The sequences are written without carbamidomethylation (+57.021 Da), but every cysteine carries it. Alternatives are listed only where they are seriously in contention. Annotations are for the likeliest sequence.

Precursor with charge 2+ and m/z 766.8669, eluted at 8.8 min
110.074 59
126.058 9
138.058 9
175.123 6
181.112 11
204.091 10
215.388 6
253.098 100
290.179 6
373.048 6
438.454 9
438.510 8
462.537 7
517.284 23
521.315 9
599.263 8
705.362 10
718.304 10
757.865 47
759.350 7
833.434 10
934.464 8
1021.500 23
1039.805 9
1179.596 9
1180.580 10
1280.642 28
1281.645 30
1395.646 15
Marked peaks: [(1280.64, "y10"), (253.10, "b2"), (757.87, "p-H2O++"), (110.07, "imm(H)"), (1281.65, "y10 isotope")]
Candidate: DHAREKPYQCTK
Match confidence: 60%
Lower-ranked matches: none of these (prob. 40%)

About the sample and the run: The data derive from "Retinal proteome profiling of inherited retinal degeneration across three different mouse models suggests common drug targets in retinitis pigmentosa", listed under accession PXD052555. Biological source: Mus musculus. Retinal proteomes of inherited retinal degeneration mouse models were compared with age- and sex-matched wild-type mice to find shared disease pathways and possible drug targets in retinitis pigmentosa. This set holds the rd10 cohort reared in darkness to postnatal day 28, then moved to cyclic light and sampled at postnatal day 38, with 6 rd10 and 6 wild-type retinas analysed by data-dependent acquisition. Frozen retinas ground in liquid nitrogen, lysed in SDC buffer, reduced with TCEP, alkylated with chloroacetamide, digested with Lys-C and trypsin, desalted on C18; label-free DDA LC-MS/MS on Q Exactive, MaxQuant/MaxLFQ quantification. Sample details: material: retina; genotype: Pde6b rd10 homozygous; health: retinitis pigmentosa model; time: postnatal day 38; setting: dark rearing to postnatal day 28, then cyclic light rearing for 9 days; sex: male. Enzymatic digestion was performed using trypsin. Recorded with HCD fragmentation (instrument: Q Exactive).